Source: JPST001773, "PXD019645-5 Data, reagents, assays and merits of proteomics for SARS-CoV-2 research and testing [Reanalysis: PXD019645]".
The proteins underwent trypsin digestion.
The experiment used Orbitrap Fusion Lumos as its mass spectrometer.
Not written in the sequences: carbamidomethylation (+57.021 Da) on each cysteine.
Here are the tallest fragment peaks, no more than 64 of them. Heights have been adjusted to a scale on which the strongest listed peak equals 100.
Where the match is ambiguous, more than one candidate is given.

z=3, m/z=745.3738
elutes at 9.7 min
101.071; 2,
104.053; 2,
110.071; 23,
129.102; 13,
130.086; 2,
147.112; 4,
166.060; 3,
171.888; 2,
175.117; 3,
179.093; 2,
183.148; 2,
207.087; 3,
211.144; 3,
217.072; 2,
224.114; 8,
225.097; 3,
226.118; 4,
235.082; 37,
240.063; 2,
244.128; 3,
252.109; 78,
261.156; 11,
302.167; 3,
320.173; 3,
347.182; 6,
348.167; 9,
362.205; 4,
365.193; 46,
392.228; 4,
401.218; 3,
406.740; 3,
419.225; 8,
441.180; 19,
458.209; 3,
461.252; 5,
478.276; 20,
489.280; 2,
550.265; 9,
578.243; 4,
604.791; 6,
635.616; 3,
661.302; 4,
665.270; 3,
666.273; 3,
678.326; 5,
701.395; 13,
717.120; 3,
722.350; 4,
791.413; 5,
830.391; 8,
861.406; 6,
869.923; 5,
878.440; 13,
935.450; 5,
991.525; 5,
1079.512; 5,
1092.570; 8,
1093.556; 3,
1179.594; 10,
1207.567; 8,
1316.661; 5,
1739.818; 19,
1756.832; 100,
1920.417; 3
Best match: NHILPPMDHSTISLQMGTNK
How sure: firm
Mass error: +0.5 ppm
Intensity explained: 86%
Backbone bonds with an ion: 16 of 19
Peak assignments:
  1756.832 y16
  252.109 b2
  365.193 b3
  235.082 b2-NH3
  110.071 imm(H)
  478.276 b4
  1739.818 y16-NH3
  441.180 int. PPMD
  129.102 y1-H2O
  878.440 y8
  261.156 y2
  1179.594 y11
  550.265 y5
  348.167 b3-NH3
  419.225 y4
  1092.570 y10
  830.391 y15++
  224.114 a2
  861.406 y8-NH3
  347.182 b3-H2O
  991.525 y9
  791.413 y7
  461.252 b4-NH3
  935.450 y17++
  1316.661 y12
  678.326 y6
  869.923 y16-H2O++
  661.302 y6-NH3
  362.205 y3
  147.112 y1
  578.243 int. PPMDH
  722.350 b13++
  211.144 int. LP
  401.218 y4-H2O
  244.128 y2-NH3
  225.097 int. HS
  665.270 int. PPMDHS
  207.087 int. HS-H2O
  183.148 int. LP-CO
  130.086 y1-NH3
  104.053 imm(M)
  101.071 imm(Q)